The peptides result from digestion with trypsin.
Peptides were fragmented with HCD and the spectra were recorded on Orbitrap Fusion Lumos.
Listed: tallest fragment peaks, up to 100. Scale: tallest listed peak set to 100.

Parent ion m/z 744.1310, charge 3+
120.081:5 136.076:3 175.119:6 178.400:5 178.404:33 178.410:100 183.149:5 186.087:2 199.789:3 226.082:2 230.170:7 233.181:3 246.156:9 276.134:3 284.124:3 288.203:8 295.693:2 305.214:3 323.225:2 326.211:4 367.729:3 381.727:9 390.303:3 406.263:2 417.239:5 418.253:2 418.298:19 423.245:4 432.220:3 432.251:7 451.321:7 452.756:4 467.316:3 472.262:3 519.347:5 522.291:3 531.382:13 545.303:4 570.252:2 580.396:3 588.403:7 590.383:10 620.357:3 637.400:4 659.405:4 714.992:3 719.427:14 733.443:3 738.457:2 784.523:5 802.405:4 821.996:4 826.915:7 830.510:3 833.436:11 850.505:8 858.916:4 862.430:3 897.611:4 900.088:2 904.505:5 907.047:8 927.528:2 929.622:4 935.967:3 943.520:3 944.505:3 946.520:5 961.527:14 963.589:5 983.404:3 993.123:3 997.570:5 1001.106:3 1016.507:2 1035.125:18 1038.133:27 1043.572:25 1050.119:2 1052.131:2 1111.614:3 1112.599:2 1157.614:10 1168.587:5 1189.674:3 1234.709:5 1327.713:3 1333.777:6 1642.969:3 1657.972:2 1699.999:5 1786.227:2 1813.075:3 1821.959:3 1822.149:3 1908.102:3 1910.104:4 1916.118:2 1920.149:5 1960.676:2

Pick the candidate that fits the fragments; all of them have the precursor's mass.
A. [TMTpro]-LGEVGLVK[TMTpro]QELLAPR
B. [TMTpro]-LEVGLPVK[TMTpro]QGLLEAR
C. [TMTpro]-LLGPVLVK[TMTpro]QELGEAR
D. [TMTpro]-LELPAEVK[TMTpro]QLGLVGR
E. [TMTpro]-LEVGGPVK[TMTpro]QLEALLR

Pick C, [TMTpro]-LLGPVLVK[TMTpro]QELGEAR.

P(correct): 99%
Assignments:
| m/z | ion |
|---|---|
| 175.119 | y1 |
| 246.156 | y2 |
| 432.220 | y4 |
| 545.303 | y5 |
| 802.405 | y7 |
| 1234.709 | y8 |
| 1333.777 | y9 |
| 1642.969 | y12 |
| 821.996 | y12++ |
| 1699.999 | y13 |
| 850.505 | y13++ |
| 1813.075 | y14 |
| 907.047 | y14++ |
| 418.298 | b1 |
| 531.382 | b2 |
| 588.403 | b3 |
| 784.523 | b5 |
| 897.611 | b6 |
| 714.992 | b8++ |
| 900.088 | b11++ |
| 993.123 | b13++ |
| 390.303 | a1 |
| 738.457 | parent-NH3+++ |
| 305.214 | tag ion |